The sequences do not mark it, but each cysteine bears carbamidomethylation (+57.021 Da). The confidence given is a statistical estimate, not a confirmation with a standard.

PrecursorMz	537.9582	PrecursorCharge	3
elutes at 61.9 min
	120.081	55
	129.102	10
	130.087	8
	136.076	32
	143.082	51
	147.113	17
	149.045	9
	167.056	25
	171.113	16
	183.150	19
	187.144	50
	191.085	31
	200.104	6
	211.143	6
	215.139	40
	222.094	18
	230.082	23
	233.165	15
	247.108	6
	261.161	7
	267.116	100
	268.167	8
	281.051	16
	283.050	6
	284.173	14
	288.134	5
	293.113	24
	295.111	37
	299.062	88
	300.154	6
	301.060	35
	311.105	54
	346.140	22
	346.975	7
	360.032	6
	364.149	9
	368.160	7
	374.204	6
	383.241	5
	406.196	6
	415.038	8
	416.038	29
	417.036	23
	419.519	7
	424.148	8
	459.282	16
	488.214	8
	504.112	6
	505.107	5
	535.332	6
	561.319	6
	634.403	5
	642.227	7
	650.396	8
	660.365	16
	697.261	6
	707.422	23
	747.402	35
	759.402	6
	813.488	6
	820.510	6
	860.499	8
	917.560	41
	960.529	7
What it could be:
#1 SMDTFLPLGPAVVHK	confident, 99%
Modified residues: none
Molecular formula: C74H118N18O20S
Theoretical neutral mass: 1610.8490 Da
Precursor mass error: +2.3 ppm
Share of listed intensity explained: 19%
Bond coverage: 7 of 14
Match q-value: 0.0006
From protein: GH23390p (Dmel\CG6028, Q95SI7)
Organism: Drosophila melanogaster
Neutral mass: 1610.853 Da
Stretches of unproven order: S1-L6, P10-V12
Identified fragments:
mz,ion
120.081,imm. F
917.560,y9
191.085,a2
707.422,y7
147.113,y1
459.282,y9^2+
284.173,y2
129.102,y1-18
650.396,y6
130.087,y1-17
820.510,y8
383.241,y3

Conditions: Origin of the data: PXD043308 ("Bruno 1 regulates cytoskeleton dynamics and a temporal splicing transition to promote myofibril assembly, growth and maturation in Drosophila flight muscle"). The sample comes from Drosophila melanogaster. Sample conditions: material: flight muscle. The peptides come from proteins digested with trypsin. Fragmentation by HCD; spectra measured on Q Exactive HF.